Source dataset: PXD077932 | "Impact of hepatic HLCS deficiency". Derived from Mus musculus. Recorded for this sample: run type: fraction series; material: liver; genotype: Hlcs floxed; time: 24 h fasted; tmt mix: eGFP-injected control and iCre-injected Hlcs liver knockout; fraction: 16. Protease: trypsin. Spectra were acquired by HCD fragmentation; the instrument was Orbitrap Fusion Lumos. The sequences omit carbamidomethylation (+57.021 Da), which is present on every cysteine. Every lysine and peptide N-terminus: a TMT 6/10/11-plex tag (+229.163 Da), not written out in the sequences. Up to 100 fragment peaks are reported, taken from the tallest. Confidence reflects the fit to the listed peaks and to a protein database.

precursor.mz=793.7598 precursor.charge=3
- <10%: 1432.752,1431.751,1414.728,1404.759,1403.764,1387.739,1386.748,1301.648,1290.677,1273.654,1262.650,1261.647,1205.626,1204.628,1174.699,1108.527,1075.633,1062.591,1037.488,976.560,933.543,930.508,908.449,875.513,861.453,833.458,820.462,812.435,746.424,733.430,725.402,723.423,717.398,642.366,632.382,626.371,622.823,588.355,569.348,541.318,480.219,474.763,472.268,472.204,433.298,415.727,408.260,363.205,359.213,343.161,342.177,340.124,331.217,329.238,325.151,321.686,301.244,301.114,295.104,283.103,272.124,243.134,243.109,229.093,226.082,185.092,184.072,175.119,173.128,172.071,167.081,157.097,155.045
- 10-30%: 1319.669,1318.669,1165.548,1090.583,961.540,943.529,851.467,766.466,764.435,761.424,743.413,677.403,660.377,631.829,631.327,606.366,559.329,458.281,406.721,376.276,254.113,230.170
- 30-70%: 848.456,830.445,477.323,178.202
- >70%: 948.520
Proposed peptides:
  VETTTSLENGGLPSSAETK 0.99
Modified residues: only the fixed ones
Chemical formula: C95[13C]8H173N23[15N]2O38
Precursor mass error: -0.3 ppm
Matched intensity: 74%
Bond coverage: 18 of 18
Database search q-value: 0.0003
Protein match: Clustered mitochondria protein homolog (Cluh, Q5SW19)
Position in protein: 636-654
Measured neutral mass: 2378.258 Da
Order taken from the database: none
Fragment assignments:
  157.10 internal PS-CO
  167.08 internal PS-H2O
  172.07 internal NG
  185.09 internal PS
  229.09 internal NGG
  230.17 intact tag
  243.13 internal LE
  254.11 internal PSS-H2O
  272.12 internal PSS
  283.10 internal ENG-H2O
  301.11 internal ENG
  301.24 a1
  329.24 b1
  342.18 internal NGGL
  343.16 internal PSSA
  376.28 y1
  458.28 b2
  472.20 internal PSSAE
  474.76 y7^2
  477.32 y2
  541.32 b3-H2O
  559.33 b3
  588.36 y3-H2O
  606.37 y3
  632.38 a4
  642.37 b4-H2O
  660.38 b4
  677.40 y4
  733.43 a5
  743.41 b5-H2O
  746.42 y5-H2O
  761.42 b5
  764.44 y5
  820.46 a6
  830.45 b6-H2O
  833.46 y6-H2O
  848.46 b6
  851.47 y6
  930.51 y7-H2O
  933.54 a7
  943.53 b7-H2O
  948.52 y7
  961.54 b7
  1062.59 a8
  1090.58 b8
  1204.63 b9
  1205.63 b9 13C
  1261.65 b10
  1262.65 b10 13C
  1290.68 a11
  1301.65 b11-NH3
  1318.67 b11
  1319.67 b11 13C
  1403.76 a12
  1414.73 b12-NH3
  1431.75 b12